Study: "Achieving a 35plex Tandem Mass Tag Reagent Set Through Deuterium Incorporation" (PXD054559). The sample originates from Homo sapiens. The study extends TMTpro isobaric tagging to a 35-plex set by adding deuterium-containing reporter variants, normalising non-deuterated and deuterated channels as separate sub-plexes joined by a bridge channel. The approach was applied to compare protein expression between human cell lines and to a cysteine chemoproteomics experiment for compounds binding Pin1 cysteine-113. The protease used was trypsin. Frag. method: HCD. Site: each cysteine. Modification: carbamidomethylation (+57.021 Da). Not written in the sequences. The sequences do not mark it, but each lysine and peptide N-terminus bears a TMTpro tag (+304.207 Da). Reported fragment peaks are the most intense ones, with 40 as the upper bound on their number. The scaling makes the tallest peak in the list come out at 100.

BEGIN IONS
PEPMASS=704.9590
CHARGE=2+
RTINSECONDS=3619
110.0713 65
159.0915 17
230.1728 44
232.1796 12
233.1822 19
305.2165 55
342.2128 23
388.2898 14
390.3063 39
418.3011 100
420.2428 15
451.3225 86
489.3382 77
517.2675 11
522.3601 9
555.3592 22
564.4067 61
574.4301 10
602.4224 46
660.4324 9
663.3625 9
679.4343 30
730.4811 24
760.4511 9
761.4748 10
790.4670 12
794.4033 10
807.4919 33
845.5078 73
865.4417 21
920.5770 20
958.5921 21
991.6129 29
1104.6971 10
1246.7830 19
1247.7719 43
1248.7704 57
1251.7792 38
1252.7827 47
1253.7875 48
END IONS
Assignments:
418.30  b1
451.32  y1
489.34  b2
845.51  b5
564.41  y2
305.22  intact tag
602.42  b3
390.31  a1
807.49  y4
679.43  y3
991.61  y6
730.48  b4
958.59  b6
920.58  y5
790.47  y4-NH3
574.43  a3
ID: LAIQDLK [very strong, 99%]
Explained intensity: 55%